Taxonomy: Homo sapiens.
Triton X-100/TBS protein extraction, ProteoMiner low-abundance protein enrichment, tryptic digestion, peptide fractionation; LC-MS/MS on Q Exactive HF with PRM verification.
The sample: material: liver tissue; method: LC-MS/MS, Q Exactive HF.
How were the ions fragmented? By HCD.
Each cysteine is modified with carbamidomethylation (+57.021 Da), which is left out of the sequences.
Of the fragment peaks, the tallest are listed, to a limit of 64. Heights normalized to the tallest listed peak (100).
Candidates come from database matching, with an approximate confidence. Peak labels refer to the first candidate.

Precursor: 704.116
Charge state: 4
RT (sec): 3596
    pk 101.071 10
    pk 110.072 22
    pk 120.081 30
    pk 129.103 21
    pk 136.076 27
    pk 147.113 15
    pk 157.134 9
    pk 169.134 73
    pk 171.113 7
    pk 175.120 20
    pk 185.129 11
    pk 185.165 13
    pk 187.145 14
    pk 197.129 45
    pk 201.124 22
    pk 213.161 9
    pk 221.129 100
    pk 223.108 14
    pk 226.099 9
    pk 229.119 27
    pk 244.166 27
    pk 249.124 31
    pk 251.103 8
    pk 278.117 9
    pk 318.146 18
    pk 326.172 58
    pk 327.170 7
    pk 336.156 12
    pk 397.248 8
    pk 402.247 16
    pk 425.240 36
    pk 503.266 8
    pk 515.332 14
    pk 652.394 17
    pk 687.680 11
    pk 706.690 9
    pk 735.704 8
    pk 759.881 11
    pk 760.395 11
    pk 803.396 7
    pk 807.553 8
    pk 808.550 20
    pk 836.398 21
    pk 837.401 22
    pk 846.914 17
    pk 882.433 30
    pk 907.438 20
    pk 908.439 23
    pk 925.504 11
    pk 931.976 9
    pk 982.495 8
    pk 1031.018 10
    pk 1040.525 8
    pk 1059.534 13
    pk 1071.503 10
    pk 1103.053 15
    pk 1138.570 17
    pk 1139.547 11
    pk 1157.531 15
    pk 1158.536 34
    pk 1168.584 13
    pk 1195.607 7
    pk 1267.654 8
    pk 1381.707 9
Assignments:
- y1, 175.120
- y3, 402.247
- y4, 515.332
- y5, 652.394
- y7, 925.504
- y8, 1040.525
- y9, 1168.584
- y10, 1267.654
- y11, 1381.707
- y12²⁺, 759.881
- y13²⁺, 803.396
- y14²⁺, 846.914
- y15²⁺, 882.433
- y16²⁺, 931.976
- y17²⁺, 982.495
- y18²⁺, 1031.018
- y18³⁺, 687.680
- y19²⁺, 1059.534
- y19³⁺, 706.690
- y20²⁺, 1103.053
- y20³⁺, 735.704
- y21²⁺, 1138.570
- b2, 197.129
- b3, 326.172
- b4, 425.240
- a2, 169.134
- a4, 397.248
- internal IA-CO, 157.134
- internal VA, 171.113
- internal IA, 185.129
- internal VI-CO, 185.165
- internal TV, 201.124
- internal VI, 213.161
- internal VE, 229.119
- Imm-Q, 101.071
- Imm-H, 110.072
Match: PVEVIASGPTVASSHNVQDCLHILNR
ID confidence: 0.99
PTMs: only the fixed ones | Chemical formula: C120H197N37O39S | Source protein: Glycerate kinase (GLYCTK, Q8IVS8) | Taxon: Homo sapiens